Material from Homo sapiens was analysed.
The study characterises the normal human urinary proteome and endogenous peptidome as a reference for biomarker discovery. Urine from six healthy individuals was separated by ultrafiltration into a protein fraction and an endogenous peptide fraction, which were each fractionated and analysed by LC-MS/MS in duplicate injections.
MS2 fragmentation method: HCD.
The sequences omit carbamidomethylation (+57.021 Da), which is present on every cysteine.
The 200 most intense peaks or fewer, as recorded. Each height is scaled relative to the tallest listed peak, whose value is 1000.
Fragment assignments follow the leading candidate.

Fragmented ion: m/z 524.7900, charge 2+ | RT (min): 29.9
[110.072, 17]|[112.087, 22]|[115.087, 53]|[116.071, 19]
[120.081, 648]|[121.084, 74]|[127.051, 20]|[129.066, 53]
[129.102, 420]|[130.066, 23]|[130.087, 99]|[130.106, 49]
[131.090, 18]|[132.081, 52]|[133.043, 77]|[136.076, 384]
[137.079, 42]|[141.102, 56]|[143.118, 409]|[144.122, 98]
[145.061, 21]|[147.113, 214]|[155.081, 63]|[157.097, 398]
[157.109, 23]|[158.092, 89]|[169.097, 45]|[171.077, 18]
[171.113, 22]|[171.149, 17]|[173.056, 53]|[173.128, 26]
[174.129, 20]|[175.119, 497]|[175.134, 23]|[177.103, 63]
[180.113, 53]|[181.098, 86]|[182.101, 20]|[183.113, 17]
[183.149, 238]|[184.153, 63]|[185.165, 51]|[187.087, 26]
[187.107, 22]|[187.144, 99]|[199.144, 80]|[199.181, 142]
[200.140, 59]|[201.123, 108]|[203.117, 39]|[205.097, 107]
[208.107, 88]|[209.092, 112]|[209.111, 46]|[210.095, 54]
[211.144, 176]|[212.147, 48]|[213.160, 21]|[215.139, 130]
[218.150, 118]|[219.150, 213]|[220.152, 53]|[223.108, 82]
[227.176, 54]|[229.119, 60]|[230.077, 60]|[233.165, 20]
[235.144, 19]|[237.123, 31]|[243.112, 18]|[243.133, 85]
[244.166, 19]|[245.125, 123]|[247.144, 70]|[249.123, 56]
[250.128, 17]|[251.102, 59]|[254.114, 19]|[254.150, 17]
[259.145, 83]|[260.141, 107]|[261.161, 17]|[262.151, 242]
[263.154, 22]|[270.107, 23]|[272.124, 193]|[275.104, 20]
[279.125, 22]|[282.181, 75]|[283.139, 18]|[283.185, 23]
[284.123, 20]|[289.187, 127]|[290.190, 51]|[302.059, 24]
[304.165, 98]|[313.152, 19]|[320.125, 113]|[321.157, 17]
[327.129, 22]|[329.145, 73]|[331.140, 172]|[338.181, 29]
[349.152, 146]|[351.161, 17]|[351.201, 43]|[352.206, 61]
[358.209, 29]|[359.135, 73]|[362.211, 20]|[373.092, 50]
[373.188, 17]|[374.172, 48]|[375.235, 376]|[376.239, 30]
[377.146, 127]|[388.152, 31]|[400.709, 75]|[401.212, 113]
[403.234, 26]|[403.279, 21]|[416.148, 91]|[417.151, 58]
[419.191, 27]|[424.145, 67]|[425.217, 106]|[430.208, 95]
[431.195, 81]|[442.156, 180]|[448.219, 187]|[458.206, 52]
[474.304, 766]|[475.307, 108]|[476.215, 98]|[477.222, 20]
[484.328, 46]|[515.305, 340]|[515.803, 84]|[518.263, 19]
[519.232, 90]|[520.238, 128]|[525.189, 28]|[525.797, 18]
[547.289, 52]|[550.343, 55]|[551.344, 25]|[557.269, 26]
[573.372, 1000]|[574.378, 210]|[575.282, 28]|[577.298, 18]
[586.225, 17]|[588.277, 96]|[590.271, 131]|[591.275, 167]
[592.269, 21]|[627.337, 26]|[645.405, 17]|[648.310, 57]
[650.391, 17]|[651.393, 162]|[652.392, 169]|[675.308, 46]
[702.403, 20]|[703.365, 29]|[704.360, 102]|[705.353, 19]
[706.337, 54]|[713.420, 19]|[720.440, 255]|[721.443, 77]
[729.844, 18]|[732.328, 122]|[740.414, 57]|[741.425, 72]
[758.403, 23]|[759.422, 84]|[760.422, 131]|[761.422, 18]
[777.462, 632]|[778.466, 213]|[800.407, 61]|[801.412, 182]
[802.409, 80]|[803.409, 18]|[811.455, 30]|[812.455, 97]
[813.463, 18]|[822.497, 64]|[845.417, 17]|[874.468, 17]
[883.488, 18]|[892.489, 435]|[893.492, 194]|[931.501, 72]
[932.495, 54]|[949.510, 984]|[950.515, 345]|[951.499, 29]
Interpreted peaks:
y5 573.37
y9 949.51
y4 474.30
Imm-F 120.08
y7 777.46
y1 175.12
y8 892.49
a2 129.10
b2 157.10
y3 375.24
y9 M+1 950.52
y6 720.44
y2 262.15
y7 M+1 778.47
int. FV-CO 219.15
y5 M+1 574.38
y8 M+1 893.49
b3 272.12
a5 448.22
int. GDGF 377.15
y2-NH3 245.13
int. DGF 320.13
y4 M+1 475.31
int. IS 201.12
int. GF 205.10
b5 476.22
int. GFV 304.17
y1-NH3 158.09
int. VV 199.14
y6 M+1 721.44
Imm-F M+1 121.08
b4 329.15
y9-H2O 931.50
int. FV 247.14
int. GF-CO 177.10
int. GDG 230.08
int. FV-CO M+1 220.15
int. GD 173.06
a6 547.29
b5-H2O 458.21
int. VI-CO 185.17
a2 M+1 130.11
y3 M+1 376.24
y3-NH3 358.21
b6 575.28
int. DGFV 419.19
int. IS-CO 173.13
b6-H2O 557.27
int. GFVV 403.23
y1-H2O 157.11
Imm-R-NH3 112.09
y2 M+1 263.15
int. VI 213.16
int. GD-CO 145.06
b5 M+1 477.22
b3-H2O 254.11
int. VV-CO 171.15
int. IS-H2O 183.11
b9 874.47
Best candidate: VGDGFVVISR 90%
Modifications: none
Backbone bonds with an ion: 9 of 9
Protein match: Lymphatic vessel endothelial hyaluronic acid receptor 1 (LYVE1, Q9Y5Y7)
Protein positions: 90-99
Organism: Homo sapiens
Neutral mass: 1047.565 Da